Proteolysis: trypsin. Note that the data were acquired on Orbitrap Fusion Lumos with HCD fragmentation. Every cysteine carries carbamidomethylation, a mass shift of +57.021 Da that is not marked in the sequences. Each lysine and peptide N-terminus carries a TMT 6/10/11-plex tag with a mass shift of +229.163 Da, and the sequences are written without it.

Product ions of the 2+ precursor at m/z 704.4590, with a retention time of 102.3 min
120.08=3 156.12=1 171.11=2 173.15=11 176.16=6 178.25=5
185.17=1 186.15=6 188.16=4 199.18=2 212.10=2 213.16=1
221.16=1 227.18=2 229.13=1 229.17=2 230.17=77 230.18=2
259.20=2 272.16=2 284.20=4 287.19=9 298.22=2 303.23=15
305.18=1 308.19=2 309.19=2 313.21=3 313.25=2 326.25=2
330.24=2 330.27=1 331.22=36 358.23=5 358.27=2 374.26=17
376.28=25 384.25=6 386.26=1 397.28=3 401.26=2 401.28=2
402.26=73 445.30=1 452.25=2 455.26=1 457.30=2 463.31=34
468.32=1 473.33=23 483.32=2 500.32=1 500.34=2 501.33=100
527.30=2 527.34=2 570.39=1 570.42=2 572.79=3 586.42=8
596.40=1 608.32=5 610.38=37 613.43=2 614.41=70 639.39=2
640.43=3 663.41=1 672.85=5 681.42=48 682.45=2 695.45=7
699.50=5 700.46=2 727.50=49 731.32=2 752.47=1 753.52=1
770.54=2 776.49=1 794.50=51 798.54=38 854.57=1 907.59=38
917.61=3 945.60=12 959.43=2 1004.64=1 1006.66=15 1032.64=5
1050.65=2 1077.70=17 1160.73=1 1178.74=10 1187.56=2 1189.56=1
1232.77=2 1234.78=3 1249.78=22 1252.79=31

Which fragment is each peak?
376.28: y1 | 463.31: y2 | 610.38: y3 | 681.42: y4 | 794.50: y5 | 907.59: y6 | 1006.66: y7 | 1077.70: y8 | 331.22: b1 | 402.26: b2 | 501.33: b3 | 614.41: b4 | 727.50: b5 | 798.54: b6 | 945.60: b7 | 1032.64: b8 | 358.27: y1-H2O | 445.30: y2-H2O | 663.41: y4-H2O | 776.49: y5-H2O | 384.25: b2-H2O | 483.32: b3-H2O | 596.40: b4-H2O | 303.23: a1 | 374.26: a2 | 473.33: a3 | 586.42: a4 | 699.50: a5 | 770.54: a6 | 917.61: a7 | 1004.64: a8 | 695.45: prec-H2O^2+ | 171.11: int AV | 185.17: int VI-CO | 199.18: int IL-CO | 213.16: int VI | 227.18: int IL | 284.20: int AVI | 298.22: int ILA | 326.25: int VIL | 397.28: int AVIL | 120.08: imm(F) | 230.17: tag ion

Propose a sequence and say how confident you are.
TAVILAFSK, 99%